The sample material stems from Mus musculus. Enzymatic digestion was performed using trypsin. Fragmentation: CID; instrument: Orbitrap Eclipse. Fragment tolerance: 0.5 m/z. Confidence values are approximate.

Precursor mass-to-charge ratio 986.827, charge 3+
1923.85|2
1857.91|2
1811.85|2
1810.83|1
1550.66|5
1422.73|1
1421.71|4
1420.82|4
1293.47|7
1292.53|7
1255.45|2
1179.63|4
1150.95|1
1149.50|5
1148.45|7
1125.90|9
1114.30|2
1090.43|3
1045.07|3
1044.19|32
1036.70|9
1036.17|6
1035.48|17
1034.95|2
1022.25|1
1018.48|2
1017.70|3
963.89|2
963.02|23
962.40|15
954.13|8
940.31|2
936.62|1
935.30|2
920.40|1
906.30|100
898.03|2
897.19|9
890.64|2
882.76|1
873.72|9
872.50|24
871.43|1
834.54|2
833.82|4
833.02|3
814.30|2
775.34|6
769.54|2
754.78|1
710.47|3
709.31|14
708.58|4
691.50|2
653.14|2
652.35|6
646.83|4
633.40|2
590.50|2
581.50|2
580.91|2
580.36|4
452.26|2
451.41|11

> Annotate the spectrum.
* 451.41 = y_1
* 452.26 = y_1 13C
* 580.36 = y_2
* 646.83 = b_8++
* 652.35 = b_3
* 691.50 = y_3-H2O
* 709.31 = y_3
* 710.47 = y_3 13C
* 775.34 = b_10++
* 833.82 = y_10++
* 872.50 = y_4
* 897.19 = b_12-H2O++
* 906.30 = b_12++
* 962.40 = b_13++
* 1035.48 = y_5
* 1044.19 = b_14++
* 1125.90 = b_15++
* 1148.45 = y_6
* 1149.50 = y_6 13C
* 1179.63 = b_7
* 1420.82 = b_9
* 1421.71 = b_9 13C
* 1810.83 = b_12

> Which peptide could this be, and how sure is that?
[+304.2071]-AFEPWEDIQENFLYYEEK[+304.2071] [0.99]

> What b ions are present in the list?
b3, b7, b8, b9, b10, b12, b13, b14 and b15.

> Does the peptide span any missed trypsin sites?
Zero missed sites.

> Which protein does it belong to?
C->U-editing enzyme APOBEC-2 (Apobec2, Q9WV35), residues 201 to 218.